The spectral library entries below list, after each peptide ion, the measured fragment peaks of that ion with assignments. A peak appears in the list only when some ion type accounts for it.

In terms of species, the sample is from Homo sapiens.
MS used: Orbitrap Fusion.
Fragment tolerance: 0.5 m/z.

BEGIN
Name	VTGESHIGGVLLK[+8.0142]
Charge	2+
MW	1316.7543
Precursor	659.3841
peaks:
1218.79,0.114 [y12]
1118.59,0.279 [y11 13C]
1117.64,0.429 [y11]
1051.52,0.269 [b11 13C]
1050.51,0.464 [b11]
938.44,0.288 [b10 13C]
937.48,0.607 [b10]
932.56,0.170 [y9 13C]
931.60,0.292 [y9]
909.51,0.126 [a10]
845.56,0.115 [y8 13C]
844.59,0.285 [y8]
839.42,0.159 [b9 13C]
838.43,0.398 [b9]
725.41,0.118 [b7 13C]
724.33,0.285 [b7]
708.47,0.169 [y7 13C]
707.47,0.401 [y7]
650.50,0.125 [parent-H2O++]
610.07,0.851 [y12++]
595.43,0.193 [y6 13C]
594.44,0.716 [y6]
593.33,0.147 [b6-H2O]
583.29,0.196 [a6]
559.54,0.432 [y11++]
537.41,0.105 [y5]
466.53,0.201 [y9++]
381.26,0.216 [y3]
268.21,0.555 [y2]
240.16,0.212 [b3-H2O]
201.09,0.335 [b2]
183.14,0.098 [b2-H2O]
173.11,0.474 [a2]
155.12,0.902 [y1]
137.16,1.000 [y1-H2O]
END
Confidence: 99%

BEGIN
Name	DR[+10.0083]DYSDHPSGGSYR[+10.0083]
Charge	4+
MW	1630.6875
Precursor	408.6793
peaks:
899.38,0.155 [b7]
881.38,0.078 [b7-H2O]
763.30,0.129 [b6 13C]
762.32,0.339 [b6]
734.29,0.183 [y7 13C]
733.36,0.501 [y7]
715.38,0.247 [b13-H2O++ or y7-H2O]
636.33,0.144 [y6]
618.32,0.121 [y11++ or y6-H2O]
560.28,0.105 [b4]
549.35,0.140 [y5]
450.27,0.104 [b7++]
435.28,0.221 [y3]
417.26,0.099 [y3-H2O]
398.19,0.082 [b3 13C]
397.21,0.548 [b3]
379.18,0.073 [b3-H2O]
367.22,0.097 [y7++]
348.23,0.434 [y2]
330.17,0.094 [y2-H2O]
282.17,0.216 [b2]
265.16,0.194 [b2-NH3]
264.14,0.077 [b2-H2O]
218.19,0.087 [y3++]
185.13,0.456 [y1]
167.11,0.169 [y1-H2O]
136.12,1.000 [immonium Y]
END
Confidence: 99%

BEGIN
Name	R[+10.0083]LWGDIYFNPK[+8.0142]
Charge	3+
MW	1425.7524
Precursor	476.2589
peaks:
751.39,0.092 [b6]
677.34,0.066 [y5 13C]
676.38,0.221 [y5]
639.36,0.293 [b5 13C]
638.36,1.000 [b5]
620.32,0.065 [b5-H2O]
523.33,0.093 [b4]
514.30,0.040 [y4 13C]
513.32,0.213 [y4]
466.29,0.067 [b3]
366.23,0.140 [y3]
349.22,0.073 [y3-NH3]
280.16,0.057 [b2]
262.11,0.082 [b4++ or b2-H2O]
252.13,0.503 [y2]
159.04,0.085 [immonium W]
155.09,0.115 [y1]
141.10,0.110 [b2++]
136.09,0.451 [immonium Y]
END
Confidence: 99%